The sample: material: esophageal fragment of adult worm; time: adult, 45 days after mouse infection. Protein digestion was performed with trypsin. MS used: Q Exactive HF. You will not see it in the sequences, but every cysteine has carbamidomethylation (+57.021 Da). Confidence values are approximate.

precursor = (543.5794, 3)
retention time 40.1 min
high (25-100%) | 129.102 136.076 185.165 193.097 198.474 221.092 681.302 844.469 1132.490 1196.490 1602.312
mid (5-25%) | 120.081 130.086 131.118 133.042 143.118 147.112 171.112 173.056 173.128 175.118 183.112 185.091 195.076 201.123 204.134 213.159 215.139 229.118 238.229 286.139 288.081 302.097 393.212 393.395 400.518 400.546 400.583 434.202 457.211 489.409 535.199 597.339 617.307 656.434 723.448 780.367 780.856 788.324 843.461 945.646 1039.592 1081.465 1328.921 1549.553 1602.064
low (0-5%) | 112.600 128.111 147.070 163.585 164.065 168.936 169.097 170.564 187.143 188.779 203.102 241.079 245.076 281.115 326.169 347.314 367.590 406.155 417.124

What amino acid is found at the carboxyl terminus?
Lysine (K)

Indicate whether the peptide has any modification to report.
Yes. Modification list: oxidation on M13.

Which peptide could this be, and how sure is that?
GYVIDGDEVSHYM[+15.9949]K
Probability: 0.99

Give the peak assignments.
y1-H2O 129.102; y1-NH3 130.086; imm Y 136.076; y1 147.112; a2 193.097; b2 221.092; internal-IDG 286.139; internal-DGD 288.081; internal-GDE 302.097; y3-CH4SO 393.212; internal-DGDE 417.124; y3 457.211; internal-SHYM[+15.9949] 535.199; y5-CH4SO 617.307; y5 681.302; y6 780.367; y9 1081.465; y10-CH4SO 1132.490; y10 1196.490

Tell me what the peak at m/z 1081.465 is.
At m/z 1081.465: y9, corresponding to the last 9 residues (GDEVSHYMK), charge 1+.